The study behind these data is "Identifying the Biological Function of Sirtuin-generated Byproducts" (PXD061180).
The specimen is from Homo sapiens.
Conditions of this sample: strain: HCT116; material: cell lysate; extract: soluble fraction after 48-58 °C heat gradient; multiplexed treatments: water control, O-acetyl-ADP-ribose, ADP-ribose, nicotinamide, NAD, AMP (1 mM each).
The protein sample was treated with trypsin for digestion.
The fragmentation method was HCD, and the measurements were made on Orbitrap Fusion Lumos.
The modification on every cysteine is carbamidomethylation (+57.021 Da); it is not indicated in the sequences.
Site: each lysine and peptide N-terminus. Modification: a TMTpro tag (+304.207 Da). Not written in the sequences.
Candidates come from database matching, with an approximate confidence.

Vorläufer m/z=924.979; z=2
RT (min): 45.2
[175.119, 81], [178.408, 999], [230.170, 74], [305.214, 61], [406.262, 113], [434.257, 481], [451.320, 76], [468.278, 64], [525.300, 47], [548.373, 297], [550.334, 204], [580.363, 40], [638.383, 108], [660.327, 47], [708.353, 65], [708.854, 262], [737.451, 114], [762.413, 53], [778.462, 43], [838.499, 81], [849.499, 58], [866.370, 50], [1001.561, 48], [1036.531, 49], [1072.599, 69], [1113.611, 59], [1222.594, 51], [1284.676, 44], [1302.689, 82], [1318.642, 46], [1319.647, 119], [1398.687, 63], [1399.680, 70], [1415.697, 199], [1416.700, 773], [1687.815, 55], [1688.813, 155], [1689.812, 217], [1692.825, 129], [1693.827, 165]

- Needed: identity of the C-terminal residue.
  R (arginine).

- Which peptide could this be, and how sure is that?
  - EPPGELCPDVLYR - 99%

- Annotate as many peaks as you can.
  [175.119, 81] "y1", [178.408, 999] "?", [230.170, 74] "?", [305.214, 61] "intact tag", [406.262, 113] "a1", [434.257, 481] "b1", [451.320, 76] "?", [468.278, 64] "?", [525.300, 47] "?", [548.373, 297] "?", [550.334, 204] "y4", [580.363, 40] "?", [638.383, 108] "?", [660.327, 47] "?", [708.353, 65] "y12++", [708.854, 262] "?", [737.451, 114] "?", [762.413, 53] "y6", [778.462, 43] "?", [838.499, 81] "?", [849.499, 58] "?", [866.370, 50] "?", [1001.561, 48] "?", [1036.531, 49] "?", [1072.599, 69] "?", [1113.611, 59] "?", [1222.594, 51] "?", [1284.676, 44] "?", [1302.689, 82] "?", [1318.642, 46] "y11", [1319.647, 119] "?", [1398.687, 63] "b10", [1399.680, 70] "b10 13C", [1415.697, 199] "y12", [1416.700, 773] "?", [1687.815, 55] "?", [1688.813, 155] "?", [1689.812, 217] "?", [1692.825, 129] "?", [1693.827, 165] "?"

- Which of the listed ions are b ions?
  b1 and b10.

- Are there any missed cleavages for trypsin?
  No missed cleavages.

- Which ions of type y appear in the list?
  y1, y4, y6, y11 and y12.

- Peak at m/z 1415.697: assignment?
  Peak at m/z 1415.697, assigned y12: the last 12 residues (PPGELCPDVLYR), charge 1+.